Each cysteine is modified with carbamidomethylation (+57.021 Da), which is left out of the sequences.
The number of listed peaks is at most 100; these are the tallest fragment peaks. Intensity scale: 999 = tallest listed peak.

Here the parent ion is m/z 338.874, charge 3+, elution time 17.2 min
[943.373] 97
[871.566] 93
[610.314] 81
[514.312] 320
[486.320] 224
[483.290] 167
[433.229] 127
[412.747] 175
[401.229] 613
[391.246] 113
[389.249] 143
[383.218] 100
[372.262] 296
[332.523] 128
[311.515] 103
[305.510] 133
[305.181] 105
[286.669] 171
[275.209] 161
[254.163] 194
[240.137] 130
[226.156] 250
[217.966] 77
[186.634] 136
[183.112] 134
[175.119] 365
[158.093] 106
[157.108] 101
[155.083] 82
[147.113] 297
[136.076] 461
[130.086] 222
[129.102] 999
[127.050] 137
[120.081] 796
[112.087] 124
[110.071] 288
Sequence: RPFLEPKK (very strong)
Mods: none
Molecular formula: C48H79N13O11
Cleavages seen: 6 of 7
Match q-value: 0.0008
Annotated peaks: 112.09 is imm(R-NH3); 120.08 is imm(F); 129.10 is y1-H2O; 130.09 is y1-NH3; 147.11 is y1; 186.63 is y3(2+); 226.16 is internal PK; 254.16 is b2; 275.21 is y2; 372.26 is y3; 383.22 is b3-H2O; 401.23 is b3; 483.29 is y4-H2O; 486.32 is a4; 514.31 is b4

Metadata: The study covers Homo sapiens and Mus musculus. Sample details: strain: C57BL/6; material: cerebellum; genotype: Sacs knockout; extract: whole tissue lysate (8 M urea); method: Orbitrap Exploris 480. Protease for the digest: trypsin. Fragmentation used: HCD.